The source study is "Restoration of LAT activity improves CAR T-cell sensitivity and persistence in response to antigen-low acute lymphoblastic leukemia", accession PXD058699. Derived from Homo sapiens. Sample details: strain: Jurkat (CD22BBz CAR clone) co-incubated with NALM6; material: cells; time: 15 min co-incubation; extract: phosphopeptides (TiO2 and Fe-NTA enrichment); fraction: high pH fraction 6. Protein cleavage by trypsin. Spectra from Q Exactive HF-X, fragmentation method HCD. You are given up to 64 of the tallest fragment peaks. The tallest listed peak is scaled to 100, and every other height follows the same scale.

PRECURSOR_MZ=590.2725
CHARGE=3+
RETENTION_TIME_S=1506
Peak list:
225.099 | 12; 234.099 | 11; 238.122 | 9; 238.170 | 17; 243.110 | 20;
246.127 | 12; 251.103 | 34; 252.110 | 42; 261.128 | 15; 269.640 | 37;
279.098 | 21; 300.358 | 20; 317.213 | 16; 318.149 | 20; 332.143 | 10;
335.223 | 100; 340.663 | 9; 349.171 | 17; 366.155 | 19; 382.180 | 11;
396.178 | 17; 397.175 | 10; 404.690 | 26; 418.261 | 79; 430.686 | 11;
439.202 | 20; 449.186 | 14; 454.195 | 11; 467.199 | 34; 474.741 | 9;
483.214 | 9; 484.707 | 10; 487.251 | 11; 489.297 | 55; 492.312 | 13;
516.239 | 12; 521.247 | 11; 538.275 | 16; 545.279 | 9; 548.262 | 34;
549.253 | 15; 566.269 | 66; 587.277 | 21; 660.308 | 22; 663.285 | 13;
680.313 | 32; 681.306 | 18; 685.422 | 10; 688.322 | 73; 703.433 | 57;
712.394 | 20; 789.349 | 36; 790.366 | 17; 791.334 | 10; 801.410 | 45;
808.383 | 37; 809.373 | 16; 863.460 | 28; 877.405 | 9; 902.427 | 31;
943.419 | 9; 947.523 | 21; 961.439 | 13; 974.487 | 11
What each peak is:
  238.170 y2
  335.223 y3
  516.239 y4
  587.277 y5
  688.322 y6
  801.410 y7
  961.439 y8
  252.110 b3
  366.155 b4
  467.199 b5
  234.099 b5^2+
  566.269 b6
  680.313 b7
  340.663 b7^2+
  808.383 b8
  404.690 b8^2+
  484.707 b9^2+
  317.213 y3-18
  418.261 y4-98
  489.297 y5-98
  703.433 y7-98
  863.460 y8-98
  943.419 y8-18
  449.186 b5-18
  225.099 b5-18^2+
  548.262 b6-18
  663.285 b7-17
  332.143 b7-17^2+
  790.366 b8-18
  791.334 b8-17
  396.178 b8-17^2+
  538.275 a6
  243.110 NQ internal
Peptide candidates:
#1 GGHNTVNQC(cam)LTAT(ph)PSK(+4) | 0.95
Calculated monoisotopic mass: 1767.7913 Da | Precursor mass error: +2.5 ppm | Matched intensity: 65% | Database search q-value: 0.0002 | Source protein: Zinc finger protein 107 (ZNF107, Q9UII5) | Protein positions: 59-74 | Species: Homo sapiens | Observed mass: 1767.796 Da